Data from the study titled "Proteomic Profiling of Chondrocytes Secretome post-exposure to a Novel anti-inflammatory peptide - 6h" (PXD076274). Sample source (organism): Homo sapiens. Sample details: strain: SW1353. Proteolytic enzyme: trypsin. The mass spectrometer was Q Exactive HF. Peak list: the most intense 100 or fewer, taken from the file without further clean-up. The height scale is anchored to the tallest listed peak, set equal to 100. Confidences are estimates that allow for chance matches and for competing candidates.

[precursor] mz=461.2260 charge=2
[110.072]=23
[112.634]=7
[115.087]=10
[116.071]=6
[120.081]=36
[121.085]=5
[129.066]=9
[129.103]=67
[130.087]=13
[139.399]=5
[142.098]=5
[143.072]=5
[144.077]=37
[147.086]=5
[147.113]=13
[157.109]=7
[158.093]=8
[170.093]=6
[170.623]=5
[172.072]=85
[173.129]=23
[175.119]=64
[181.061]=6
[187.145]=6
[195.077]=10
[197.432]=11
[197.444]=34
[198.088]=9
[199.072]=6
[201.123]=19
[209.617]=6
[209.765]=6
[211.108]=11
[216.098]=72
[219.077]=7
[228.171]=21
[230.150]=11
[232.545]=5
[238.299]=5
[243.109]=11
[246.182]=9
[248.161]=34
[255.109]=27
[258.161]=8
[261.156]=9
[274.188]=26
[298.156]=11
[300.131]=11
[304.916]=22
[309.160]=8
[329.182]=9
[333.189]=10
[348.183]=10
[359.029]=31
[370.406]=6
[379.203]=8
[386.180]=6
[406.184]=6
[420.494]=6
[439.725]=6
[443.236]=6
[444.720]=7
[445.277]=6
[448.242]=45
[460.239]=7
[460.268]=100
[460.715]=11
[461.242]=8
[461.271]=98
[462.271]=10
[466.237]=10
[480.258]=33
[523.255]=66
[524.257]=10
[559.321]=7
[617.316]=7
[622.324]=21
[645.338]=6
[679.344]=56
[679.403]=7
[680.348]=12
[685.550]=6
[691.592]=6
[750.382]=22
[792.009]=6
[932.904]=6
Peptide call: [+57.0215]-GGAGVGSMTK
How sure: 75%
Precursor neutral mass: 920.437 Da
Explained peaks:
129.103	y(1)-H2O
130.087	y(1)-NH3
144.077	a(2)
147.113	y(1)
172.072	b(2)
230.150	y(2)-H2O
243.109	b(3)
248.161	y(2)
300.131	b(4)
379.203	y(3)
466.237	y(4)
523.255	y(5)
524.257	y(5) M+1
622.324	y(6)
679.344	y(7)
680.348	y(7) M+1
750.382	y(8)